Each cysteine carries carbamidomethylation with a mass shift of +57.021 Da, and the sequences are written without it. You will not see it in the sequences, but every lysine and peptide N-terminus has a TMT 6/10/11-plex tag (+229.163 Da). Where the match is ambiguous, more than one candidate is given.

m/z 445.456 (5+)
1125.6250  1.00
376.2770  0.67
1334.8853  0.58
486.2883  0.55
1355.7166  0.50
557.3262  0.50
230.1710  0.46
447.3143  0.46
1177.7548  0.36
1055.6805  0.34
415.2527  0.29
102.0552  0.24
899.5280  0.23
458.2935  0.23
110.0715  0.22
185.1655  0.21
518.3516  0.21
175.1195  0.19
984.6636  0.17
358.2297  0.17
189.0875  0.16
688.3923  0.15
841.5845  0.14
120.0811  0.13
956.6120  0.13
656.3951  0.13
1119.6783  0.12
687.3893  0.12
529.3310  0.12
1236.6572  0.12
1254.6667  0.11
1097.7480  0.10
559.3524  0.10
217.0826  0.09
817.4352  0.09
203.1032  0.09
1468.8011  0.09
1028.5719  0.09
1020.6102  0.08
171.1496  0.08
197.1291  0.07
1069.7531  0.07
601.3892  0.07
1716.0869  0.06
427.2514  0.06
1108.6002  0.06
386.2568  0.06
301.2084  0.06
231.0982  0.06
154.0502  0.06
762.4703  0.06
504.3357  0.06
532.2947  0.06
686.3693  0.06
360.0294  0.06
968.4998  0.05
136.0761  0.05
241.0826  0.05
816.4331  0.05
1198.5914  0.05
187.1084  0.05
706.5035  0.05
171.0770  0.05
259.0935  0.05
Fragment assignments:
175.1195: y1 +R
762.4703: y4 +TKE
899.5280: y5 +H
1028.5719: y6 +E
1125.6250: y7 +P
1254.6667: y8 +E
1355.7166: y9 +T
1468.8011: y10 +I
301.2084: b1 +A
358.2297: b2 +G
415.2527: b3 +G
486.2883: b4 +A
557.3262: b5 +A
656.3951: b6 +V
1108.6002: y7-17
1236.6572: y8-18
458.2935: a4
529.3310: a5
102.0552: imm. E
110.0715: imm. H
230.1710: cleaved tag
Proposed peptide: AGGAAVVITEPEHTKER
Match probability: 0.99
Competing matches: none
Formula: C91[13C]8H165N25[15N]2O30; Bond coverage: 14 of 16; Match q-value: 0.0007; Source protein: Protein RCC2 (RCC2, Q9P258); Protein's organism: Homo sapiens

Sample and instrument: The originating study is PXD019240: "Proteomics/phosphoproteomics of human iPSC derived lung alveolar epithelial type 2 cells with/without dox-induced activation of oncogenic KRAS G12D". Origin (species): Homo sapiens. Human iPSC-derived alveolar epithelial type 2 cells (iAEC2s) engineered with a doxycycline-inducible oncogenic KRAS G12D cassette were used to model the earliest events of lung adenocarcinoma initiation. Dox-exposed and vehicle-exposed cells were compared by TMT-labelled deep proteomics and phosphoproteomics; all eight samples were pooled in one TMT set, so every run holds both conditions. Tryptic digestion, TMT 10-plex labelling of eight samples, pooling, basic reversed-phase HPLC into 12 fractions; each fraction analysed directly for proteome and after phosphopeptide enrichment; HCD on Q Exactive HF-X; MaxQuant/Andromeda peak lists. Peptides were generated by digestion with trypsin. Recorded on Q Exactive HF-X. Fragments with a clear isotope pattern were recalculated as singly charged ions.